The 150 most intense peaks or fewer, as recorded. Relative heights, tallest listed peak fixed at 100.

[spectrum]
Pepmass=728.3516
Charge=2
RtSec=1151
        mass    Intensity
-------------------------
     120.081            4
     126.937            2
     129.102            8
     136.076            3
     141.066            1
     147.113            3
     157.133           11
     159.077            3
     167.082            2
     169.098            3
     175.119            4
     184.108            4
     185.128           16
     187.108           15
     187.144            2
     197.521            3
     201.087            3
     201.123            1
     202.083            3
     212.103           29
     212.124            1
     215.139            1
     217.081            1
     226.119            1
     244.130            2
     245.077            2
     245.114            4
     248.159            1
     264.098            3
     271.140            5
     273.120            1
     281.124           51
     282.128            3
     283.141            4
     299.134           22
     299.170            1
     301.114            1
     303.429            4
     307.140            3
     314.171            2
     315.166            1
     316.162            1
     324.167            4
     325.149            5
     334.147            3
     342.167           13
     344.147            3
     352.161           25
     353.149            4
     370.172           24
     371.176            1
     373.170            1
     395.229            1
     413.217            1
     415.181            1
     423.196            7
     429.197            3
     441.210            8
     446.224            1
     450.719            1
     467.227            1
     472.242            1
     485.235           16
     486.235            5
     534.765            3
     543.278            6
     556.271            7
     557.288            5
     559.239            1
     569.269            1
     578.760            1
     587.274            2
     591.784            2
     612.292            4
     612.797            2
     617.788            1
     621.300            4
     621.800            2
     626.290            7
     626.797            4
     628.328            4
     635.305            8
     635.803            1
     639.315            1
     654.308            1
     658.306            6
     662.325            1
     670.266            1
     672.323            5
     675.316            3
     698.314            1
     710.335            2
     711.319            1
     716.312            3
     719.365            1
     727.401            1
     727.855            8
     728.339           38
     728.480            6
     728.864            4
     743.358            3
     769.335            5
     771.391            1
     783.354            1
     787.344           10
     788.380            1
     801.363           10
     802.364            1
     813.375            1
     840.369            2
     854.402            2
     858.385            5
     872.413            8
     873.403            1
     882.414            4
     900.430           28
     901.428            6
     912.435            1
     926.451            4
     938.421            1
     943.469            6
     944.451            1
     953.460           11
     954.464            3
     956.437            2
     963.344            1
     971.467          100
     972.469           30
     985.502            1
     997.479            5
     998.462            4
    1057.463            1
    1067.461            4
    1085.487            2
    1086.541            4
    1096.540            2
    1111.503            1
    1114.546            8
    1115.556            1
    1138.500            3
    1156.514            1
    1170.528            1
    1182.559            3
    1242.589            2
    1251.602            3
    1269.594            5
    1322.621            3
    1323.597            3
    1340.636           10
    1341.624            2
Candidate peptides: {"LAEDKDEVAPNSAP": 0.99}
PTMs: none | Molecular formula: C61H98N16O25 | Calculated monoisotopic mass: 1454.6889 Da | Share of listed intensity explained: 60% | Cleavages seen: 12 of 13 | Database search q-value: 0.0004 | Peptide ends: one end was not made by the enzyme | Residues the ladder does not order: L1-A2
Identified fragments: y2 (187.108) | y5 (485.235) | y6 (556.271) | b2 (185.128) | b3 (314.171) | b4 (429.197) | b5 (557.288) | b6 (672.323) | b7 (801.363) | b8 (900.430) | b8++ (450.719) | b9 (971.467) | b10++ (534.765) | b11 (1182.559) | b11++ (591.784) | b12 (1269.594) | b12++ (635.305) | b13 (1340.636) | y2-H2O (169.098) | y4-H2O (370.172) | y5-H2O (467.227) | b6-H2O (654.308) | b7-H2O (783.354) | b8-H2O (882.414) | b9-H2O (953.460) | b12-H2O++ (626.290) | b13-H2O (1322.621) | b13-NH3 (1323.597) | a2 (157.133) | a9 (943.469) | internal-SA-H2O (141.066) | internal-SA (159.077) | internal-PN-CO (184.108) | internal-AE (201.087) | internal-NS (202.083) | internal-PN (212.103) | internal-ED-CO (217.081) | internal-DK (244.130) | internal-ED (245.077) | internal-NSA (273.120) | internal-PNS-H2O (281.124) | internal-APN (283.141) | internal-PNS (299.134) | internal-DEV (344.147) | internal-EDK (373.170) | internal-DEVA (415.181) | internal-KDEV (472.242) | internal-PNS-H2O isotope (282.128) | y4-H2O isotope (371.176) | y5 isotope (486.235) | b12-H2O++ isotope (626.797) | b12++ isotope (635.803) | b7 isotope (802.364) | b8 isotope (901.428) | b9-H2O isotope (954.464) | b9 isotope (972.469)

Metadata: The digest was prepared with trypsin. The fragments were produced by HCD.